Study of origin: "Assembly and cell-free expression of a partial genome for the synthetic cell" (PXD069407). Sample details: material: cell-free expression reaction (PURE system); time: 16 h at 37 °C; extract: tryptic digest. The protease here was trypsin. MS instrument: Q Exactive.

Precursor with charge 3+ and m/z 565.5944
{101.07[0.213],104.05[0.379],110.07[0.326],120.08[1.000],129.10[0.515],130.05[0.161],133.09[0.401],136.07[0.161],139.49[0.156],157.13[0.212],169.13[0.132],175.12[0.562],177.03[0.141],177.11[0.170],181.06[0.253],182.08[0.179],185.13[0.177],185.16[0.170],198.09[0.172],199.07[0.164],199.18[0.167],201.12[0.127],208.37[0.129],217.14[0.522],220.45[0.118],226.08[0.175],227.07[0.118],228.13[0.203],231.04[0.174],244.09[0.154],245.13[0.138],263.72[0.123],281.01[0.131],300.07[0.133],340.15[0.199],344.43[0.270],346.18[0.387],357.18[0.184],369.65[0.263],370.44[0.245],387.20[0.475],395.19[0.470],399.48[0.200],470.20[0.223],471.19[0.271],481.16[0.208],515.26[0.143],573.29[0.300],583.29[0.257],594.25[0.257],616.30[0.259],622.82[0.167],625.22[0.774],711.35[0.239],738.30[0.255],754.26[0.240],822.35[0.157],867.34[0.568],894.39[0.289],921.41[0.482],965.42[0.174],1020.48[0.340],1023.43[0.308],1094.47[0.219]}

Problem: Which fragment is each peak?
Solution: y1 +R (175.12); y3 +GN (346.18); y4 +C[+305.0682] (754.26); y5 +I (867.34); y7 +GV (1023.43); y8 +A (1094.47); b2 +QD (244.09); b3 +L (357.18); b2-H2O (226.08); b2-NH3 (227.07); b3-NH3 (340.15); b4-H2O (470.20); b4-NH3 (471.19); b5-H2O (583.29); b7-H2O (711.35); a1 (101.07); int. AGV (228.13); imm(M) (104.05)

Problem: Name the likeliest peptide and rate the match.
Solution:
1. QDLMLAGVIC[+305.0682]GNR 90%

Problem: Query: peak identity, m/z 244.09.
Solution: m/z 244.09 is labelled b2, which refers to the first 2 residues (QD), charge 1+.

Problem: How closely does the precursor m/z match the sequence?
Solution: Against the calculated m/z of 565.5935, the error is +1.6 ppm.

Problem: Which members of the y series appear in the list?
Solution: y1, y3, y4, y5, y7 and y8.

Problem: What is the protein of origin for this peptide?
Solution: Phenylalanine--tRNA ligase beta subunit (pheT, Q8XE32, Escherichia coli), residues 588 to 600.